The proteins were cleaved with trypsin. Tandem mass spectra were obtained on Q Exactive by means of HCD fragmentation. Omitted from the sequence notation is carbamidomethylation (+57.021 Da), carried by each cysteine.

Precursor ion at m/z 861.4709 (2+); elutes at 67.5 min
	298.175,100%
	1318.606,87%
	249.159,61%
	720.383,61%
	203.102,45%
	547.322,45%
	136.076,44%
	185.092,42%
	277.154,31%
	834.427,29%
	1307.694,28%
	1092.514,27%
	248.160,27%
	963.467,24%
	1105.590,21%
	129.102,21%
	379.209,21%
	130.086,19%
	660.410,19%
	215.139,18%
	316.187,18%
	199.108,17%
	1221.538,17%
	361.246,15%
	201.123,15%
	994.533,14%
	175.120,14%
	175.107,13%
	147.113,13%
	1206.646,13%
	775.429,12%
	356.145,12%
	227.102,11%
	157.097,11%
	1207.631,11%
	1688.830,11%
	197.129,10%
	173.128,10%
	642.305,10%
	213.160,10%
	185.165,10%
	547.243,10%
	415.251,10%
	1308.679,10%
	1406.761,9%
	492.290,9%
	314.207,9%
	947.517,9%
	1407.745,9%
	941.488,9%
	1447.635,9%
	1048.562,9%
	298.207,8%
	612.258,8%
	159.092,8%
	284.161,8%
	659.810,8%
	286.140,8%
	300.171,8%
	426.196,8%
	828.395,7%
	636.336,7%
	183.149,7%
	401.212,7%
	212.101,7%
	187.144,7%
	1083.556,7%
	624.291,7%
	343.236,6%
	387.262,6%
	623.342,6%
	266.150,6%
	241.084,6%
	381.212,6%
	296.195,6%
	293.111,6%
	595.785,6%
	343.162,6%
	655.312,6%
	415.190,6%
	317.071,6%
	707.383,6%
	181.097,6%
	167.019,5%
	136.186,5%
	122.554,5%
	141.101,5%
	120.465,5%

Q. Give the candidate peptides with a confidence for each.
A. TTIVTTGTTADIWLTK (0.99)

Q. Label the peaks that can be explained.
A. 298.175: b3-H2O; 203.102: b2; 547.322: y4; 185.092: b2-H2O; 1307.694: y12; 248.160: y2; 1105.590: y10; 129.102: y1-H2O; 130.086: y1-NH3; 660.410: y5; 316.187: b3; 361.246: y3; 175.107: a2; 147.113: y1; 1206.646: y11; 775.429: b8; 415.251: b4; 1406.761: y13; 314.207: TIV internal; 947.517: b10; 1048.562: y9; 159.092: immonium W; 343.236: y3-H2O; 387.262: a4; 296.195: TIV-H2O internal